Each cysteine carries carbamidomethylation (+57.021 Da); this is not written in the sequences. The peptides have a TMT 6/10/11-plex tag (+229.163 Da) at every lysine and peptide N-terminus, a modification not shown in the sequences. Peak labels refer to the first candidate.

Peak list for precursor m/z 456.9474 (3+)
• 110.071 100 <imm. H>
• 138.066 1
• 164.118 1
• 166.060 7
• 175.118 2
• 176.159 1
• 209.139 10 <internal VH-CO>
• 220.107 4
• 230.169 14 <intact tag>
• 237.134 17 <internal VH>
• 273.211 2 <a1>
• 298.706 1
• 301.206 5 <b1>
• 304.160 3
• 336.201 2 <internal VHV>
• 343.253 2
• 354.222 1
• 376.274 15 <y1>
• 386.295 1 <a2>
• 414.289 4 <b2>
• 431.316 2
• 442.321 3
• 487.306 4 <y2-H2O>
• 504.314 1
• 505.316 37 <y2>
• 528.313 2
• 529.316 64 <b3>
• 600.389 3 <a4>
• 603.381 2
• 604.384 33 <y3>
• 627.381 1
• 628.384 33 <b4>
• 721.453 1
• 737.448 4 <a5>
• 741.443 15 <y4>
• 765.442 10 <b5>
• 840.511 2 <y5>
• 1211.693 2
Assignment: ALDVHVEK (firm)
Molecular formula: C56[13C]8H107N13[15N]2O17
Calculated monoisotopic mass: 1367.8178 Da
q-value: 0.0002
Source protein: Uncharacterized protein (NEMVEDRAFT_v1g212268, A7SH97)
Position in protein: 161-168
Observed mass: 1367.820 Da
Stretches of unproven order: none

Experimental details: The material is from Nematostella vectensis. The sample: material: decellularized mesoglea (extracellular matrix). The proteins were cleaved with trypsin. Which instrument? Q Exactive.